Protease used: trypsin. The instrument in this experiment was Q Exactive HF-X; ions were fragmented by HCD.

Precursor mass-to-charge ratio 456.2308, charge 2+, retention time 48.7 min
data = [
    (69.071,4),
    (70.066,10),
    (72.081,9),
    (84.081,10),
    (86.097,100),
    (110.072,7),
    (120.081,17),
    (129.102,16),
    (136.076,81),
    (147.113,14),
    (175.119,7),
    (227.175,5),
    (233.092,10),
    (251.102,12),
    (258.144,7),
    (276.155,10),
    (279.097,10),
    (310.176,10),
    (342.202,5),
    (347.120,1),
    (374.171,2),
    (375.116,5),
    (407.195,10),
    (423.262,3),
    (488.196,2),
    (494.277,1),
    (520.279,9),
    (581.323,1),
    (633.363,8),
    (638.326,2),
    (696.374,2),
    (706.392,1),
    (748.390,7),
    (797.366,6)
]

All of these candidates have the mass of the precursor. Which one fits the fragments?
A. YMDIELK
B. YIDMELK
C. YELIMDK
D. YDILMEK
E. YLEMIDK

Final answer: D, YDILMEK. Compare the matched b and y ions: 2 for A, 3 for B, 3 for C, 7 for D and 2 for E.

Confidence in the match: 99%
Marked peaks: 84.081 = immonium K-NH3; 86.097 = immonium L/I; 129.102 = y1-H2O; 136.076 = immonium Y; 147.113 = y1; 227.175 = int IL; 251.102 = a2; 258.144 = y2-H2O; 276.155 = y2; 279.097 = b2; 342.202 = int DIL; 374.171 = b3-H2O; 407.195 = y3; 520.279 = y4; 633.363 = y5; 748.390 = y6